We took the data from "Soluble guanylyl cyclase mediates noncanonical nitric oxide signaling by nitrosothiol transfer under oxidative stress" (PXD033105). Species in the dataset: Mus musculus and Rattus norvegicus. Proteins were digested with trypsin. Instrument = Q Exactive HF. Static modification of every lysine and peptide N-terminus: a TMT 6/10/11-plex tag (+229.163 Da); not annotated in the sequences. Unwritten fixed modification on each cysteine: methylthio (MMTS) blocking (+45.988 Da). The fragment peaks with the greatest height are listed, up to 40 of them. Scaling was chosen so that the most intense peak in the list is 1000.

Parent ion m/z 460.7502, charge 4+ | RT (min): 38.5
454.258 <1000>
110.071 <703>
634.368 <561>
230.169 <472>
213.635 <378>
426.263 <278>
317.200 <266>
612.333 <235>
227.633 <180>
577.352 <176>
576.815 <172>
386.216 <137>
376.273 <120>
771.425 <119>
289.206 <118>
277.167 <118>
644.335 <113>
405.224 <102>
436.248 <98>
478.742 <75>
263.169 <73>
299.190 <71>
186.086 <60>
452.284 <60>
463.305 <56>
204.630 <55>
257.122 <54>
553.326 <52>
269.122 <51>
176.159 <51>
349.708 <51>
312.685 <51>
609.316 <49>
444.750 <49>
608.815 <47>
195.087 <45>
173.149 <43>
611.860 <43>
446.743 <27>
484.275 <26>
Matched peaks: {"376.273": "y1", "463.305": "y2", "577.352": "y4", "634.368": "y5", "771.425": "y6", "386.216": "y6^2+", "608.815": "y10^2+", "644.335": "y11^2+", "317.200": "b1", "454.258": "b2", "227.633": "b2^2+", "553.326": "b3", "277.167": "b3^2+", "312.685": "b4^2+", "405.224": "b6^2+", "478.742": "b7^2+", "576.815": "y10-CH4SO^2+", "612.333": "y11-CH4SO^2+", "436.248": "b2-H2O", "289.206": "a1", "426.263": "a2", "444.750": "precursor-CH4SO^4+", "186.086": "internal GQ", "195.087": "internal HG", "257.122": "internal AGQ", "110.071": "imm(H)", "230.169": "whole tag", "609.316": "y10^2+ isotope"}
Match: SHVAGQM(+15.99)LHGGGSK
ID confidence: confident
Mods: oxidation on M7
Elemental formula: C72[13C]8H132N22[15N]2O23S
Theoretical neutral mass: 1838.9827 Da
Matched intensity: 86%
Backbone bonds with an ion: 11 of 13
Protein's organism: Rattus norvegicus
Observed mass: 1838.972 Da